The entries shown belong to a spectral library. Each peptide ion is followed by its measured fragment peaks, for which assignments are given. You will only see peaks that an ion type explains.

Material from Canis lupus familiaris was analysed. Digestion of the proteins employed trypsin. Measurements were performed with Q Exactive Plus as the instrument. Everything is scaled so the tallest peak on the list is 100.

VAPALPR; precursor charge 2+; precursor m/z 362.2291
70.066 100 immonium P
72.081 57 immonium V
86.097 13 immonium L/I
112.087 3 immonium R-NH3
141.102 23 int. AP-CO
143.118 39 a2
169.097 24 int. AP
171.113 17 b2
175.119 16 y1
255.145 17 y2-NH3
272.172 16 y2
277.176 60 y5^2
282.181 4 int. PAL
385.256 24 y3
456.293 57 y4
553.346 37 y5
624.384 3 y6
Confidence: very strong

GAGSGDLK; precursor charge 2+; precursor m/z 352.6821
60.045 2 immonium S
84.081 10 immonium K-NH3
86.097 100 immonium L/I
88.040 3 immonium D
101.071 68 a2
101.108 1 immonium K
117.066 2 int. GS-CO
129.066 32 b2
145.061 8 int. GS
147.113 18 y1
173.055 10 int. GD
186.087 2 b3
216.098 2 int. AGS
260.088 3 int. SGD
260.197 21 y2
279.648 2 y6-H2O^2
315.165 2 y7-H2O^2
317.110 8 int. GSGD
375.221 1 y3
427.155 1 b6-H2O
432.245 3 y4
576.298 13 y6
Confidence: strong

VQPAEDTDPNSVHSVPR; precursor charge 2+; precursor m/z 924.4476
141.102 9 int. PA-CO
169.097 14 int. PA
175.119 5 y1
200.138 2 a2
201.085 3 int. AE
228.134 22 b2
272.172 23 y2
298.139 16 int. PAE
307.172 1 b3-H2O
371.239 5 y3
413.167 16 int. PAED
458.273 14 y4
496.766 8 y9^2
595.332 23 y5
604.798 3 y11^2
629.241 30 int. PAEDTD
694.401 5 y6
717.833 2 y13-H2O^2
726.840 6 y13^2
781.432 6 y7
801.879 6 y15-H2O^2
810.885 40 y15^2
865.907 7 y16-H2O^2
974.508 2 y9-H2O
992.527 100 y9
1107.556 12 y10
1208.602 15 y11
1323.629 13 y12
1452.674 11 y13
1523.714 6 y14
1620.760 35 y15
Confidence: very strong

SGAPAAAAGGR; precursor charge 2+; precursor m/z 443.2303
70.066 100 immonium P
101.071 3 int. GA-CO
112.087 5 immonium R-NH3
115.087 7 int. AA-CO
117.066 5 a2
129.066 5 int. GA
141.102 40 int. AP-CO
143.082 5 int. AA
145.061 45 b2
169.097 40 int. AP
175.119 15 y1
188.104 4 a3
214.118 2 int. AAA
216.097 10 b3
240.134 18 int. APA
289.162 12 y3
311.172 7 int. APAA
313.151 3 b4
335.685 36 y8^2
360.199 17 y4
382.210 3 int. PAAAA
431.237 27 y5
502.273 59 y6
573.310 48 y7
670.361 37 y8
Confidence: very strong

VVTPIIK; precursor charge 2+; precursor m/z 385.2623
70.066 11 immonium P
72.081 100 immonium V
74.061 2 immonium T
84.081 7 immonium K-NH3
86.097 26 immonium L/I
147.113 10 y1
171.113 3 int. TP-CO
171.149 43 a2
173.128 1 int. VT-CO
183.149 6 int. PI-CO
199.108 5 int. TP
199.144 14 b2
201.124 2 int. VT
211.144 11 int. PI
235.670 2 y4^2
260.197 15 y2
312.192 13 int. TPI
324.227 3 int. PII
373.281 2 y3
411.259 1 int. VTPI
425.277 3 int. TPII
470.333 12 y4
571.380 9 y5
670.450 2 y6
Confidence: very strong

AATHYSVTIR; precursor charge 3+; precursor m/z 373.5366
86.097 100 immonium L/I
110.071 22 immonium H
112.087 3 immonium R-NH3
115.087 14 a2
136.076 8 immonium Y
143.082 4 b2
175.119 22 y1
288.203 19 y2
389.251 7 y3
575.352 10 y5
738.415 15 y6
875.474 6 y7
Confidence: very strong